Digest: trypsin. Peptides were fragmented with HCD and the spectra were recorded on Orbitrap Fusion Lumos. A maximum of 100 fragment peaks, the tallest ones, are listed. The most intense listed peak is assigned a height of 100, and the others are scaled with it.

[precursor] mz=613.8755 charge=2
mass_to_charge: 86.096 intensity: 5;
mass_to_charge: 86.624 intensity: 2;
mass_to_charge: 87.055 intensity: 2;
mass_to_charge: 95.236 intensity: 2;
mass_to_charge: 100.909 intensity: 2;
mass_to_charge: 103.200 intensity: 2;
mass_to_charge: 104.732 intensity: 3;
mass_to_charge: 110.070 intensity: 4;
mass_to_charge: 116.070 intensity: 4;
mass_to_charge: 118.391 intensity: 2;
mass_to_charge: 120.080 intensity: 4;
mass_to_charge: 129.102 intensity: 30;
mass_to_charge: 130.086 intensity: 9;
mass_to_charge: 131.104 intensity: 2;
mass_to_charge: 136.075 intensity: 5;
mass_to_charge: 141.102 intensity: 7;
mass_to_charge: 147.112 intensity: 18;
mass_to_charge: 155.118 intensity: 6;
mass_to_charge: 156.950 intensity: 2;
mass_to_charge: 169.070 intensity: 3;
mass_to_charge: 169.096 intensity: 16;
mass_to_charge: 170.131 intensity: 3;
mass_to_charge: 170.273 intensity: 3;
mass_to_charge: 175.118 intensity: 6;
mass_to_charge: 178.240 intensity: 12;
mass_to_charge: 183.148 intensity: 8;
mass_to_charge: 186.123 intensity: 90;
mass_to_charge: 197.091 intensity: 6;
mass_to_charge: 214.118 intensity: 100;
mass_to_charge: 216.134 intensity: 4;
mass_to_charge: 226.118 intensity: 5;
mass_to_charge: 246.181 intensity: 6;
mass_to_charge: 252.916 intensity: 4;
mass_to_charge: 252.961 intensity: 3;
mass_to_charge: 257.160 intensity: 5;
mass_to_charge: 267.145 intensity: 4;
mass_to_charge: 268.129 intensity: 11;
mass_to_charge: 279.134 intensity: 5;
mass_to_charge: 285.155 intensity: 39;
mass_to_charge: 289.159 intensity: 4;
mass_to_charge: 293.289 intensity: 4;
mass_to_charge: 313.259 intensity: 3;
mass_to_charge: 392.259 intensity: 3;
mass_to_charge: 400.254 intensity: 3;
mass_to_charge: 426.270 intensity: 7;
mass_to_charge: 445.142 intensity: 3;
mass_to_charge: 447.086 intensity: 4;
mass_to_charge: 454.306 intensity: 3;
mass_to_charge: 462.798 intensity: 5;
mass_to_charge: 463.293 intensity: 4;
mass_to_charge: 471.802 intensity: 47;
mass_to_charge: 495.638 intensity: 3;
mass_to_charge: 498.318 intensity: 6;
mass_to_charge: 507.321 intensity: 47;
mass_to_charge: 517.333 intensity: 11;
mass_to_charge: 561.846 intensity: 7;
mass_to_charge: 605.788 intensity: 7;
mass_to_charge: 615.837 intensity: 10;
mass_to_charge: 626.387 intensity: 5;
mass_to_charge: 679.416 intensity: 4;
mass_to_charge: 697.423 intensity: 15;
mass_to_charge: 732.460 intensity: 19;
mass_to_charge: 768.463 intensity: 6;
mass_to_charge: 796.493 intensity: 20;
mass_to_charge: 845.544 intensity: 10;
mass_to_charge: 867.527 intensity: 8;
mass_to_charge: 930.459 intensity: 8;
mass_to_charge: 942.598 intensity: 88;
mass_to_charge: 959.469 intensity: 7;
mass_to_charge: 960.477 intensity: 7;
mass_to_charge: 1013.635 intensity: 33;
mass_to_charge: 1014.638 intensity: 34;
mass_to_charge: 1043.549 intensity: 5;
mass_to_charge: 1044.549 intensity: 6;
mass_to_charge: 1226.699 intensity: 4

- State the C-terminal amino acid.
  Lysine [K].

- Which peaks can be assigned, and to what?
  [(147.112, "y1"), (246.181, "y2"), (517.333, "y5"), (732.460, "y7"), (845.544, "y8"), (942.598, "y9"), (471.802, "y9^2"), (1013.635, "y10"), (507.321, "y10^2"), (214.118, "b2"), (285.155, "b3"), (129.102, "y1-H2O"), (130.086, "y1-NH3"), (462.798, "y9-H2O^2"), (463.293, "y9-NH3^2"), (498.318, "y10-H2O^2"), (197.091, "b2-NH3"), (267.145, "b3-H2O"), (268.129, "b3-NH3"), (87.055, "a1"), (186.123, "a2"), (257.160, "a3"), (141.102, "internal-AP-CO"), (169.096, "internal-AP"), (216.134, "internal-SK"), (400.254, "internal-KTVA"), (426.270, "internal-PLSK"), (626.387, "internal-PLSKTV"), (86.096, "Imm-L/I"), (1014.638, "y10 isotope")]

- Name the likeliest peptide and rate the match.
  NVAPLSKTVAVK
ID confidence: very high
Other contenders: none close

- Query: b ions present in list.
  b2 and b3.